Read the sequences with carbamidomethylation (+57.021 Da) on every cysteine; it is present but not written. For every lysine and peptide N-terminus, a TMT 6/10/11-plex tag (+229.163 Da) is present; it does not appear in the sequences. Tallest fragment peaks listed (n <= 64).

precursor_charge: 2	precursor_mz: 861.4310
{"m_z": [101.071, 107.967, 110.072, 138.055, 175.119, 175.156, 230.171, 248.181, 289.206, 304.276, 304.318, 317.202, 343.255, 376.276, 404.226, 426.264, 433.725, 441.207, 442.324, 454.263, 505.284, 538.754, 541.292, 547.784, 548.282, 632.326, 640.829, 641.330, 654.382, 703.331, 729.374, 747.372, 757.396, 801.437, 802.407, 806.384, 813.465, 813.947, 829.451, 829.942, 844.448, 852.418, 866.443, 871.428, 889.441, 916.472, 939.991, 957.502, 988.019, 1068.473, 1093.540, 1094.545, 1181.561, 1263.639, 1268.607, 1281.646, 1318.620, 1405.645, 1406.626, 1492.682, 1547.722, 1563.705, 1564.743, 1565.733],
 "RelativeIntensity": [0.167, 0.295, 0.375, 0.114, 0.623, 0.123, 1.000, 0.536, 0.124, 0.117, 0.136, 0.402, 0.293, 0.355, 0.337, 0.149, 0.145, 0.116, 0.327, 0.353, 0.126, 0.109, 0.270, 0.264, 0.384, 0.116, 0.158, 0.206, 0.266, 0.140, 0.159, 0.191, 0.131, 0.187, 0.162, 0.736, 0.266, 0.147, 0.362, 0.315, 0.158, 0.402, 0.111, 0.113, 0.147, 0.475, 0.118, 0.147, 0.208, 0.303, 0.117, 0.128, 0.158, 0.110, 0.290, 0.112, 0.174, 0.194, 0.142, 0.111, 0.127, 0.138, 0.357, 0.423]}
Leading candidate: SHSIFDCLESAAR (confident)
Molecular formula: C70[13C]4H117N20[15N]O24S
Calculated monoisotopic mass: 1720.8406 Da
Mass error: +4.0 ppm
Share of listed intensity explained: 46%
Cleavages seen: 10 of 12
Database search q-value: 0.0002
From protein: U5 small nuclear ribonucleoprotein TSSC4 (Tssc4, Q5XIB1)
Residues: 90-102
Precursor neutral mass: 1720.847 Da
Fragment matches: 175.119: y1, 404.226: y4, 806.384: y7, 1068.473: y9, 1181.561: y10, 1268.607: y11, 317.202: b1, 454.263: b2, 541.292: b3, 654.382: b4, 801.437: b5, 916.472: b6, 538.754: b7++, 1318.620: b9, 1405.645: b10, 703.331: b10++, 1547.722: b12, 289.206: a1, 426.264: a2, 852.418: parent-H2O++, 110.072: imm(H), 230.171: tag ion

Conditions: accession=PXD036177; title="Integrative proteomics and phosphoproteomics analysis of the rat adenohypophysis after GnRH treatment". The sample analysed here came from Rattus norvegicus. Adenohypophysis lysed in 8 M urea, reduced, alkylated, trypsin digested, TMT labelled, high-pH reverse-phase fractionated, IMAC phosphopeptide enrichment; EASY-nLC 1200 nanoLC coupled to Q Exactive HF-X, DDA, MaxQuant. The proteins were cleaved with trypsin. Fragmentation mode: HCD.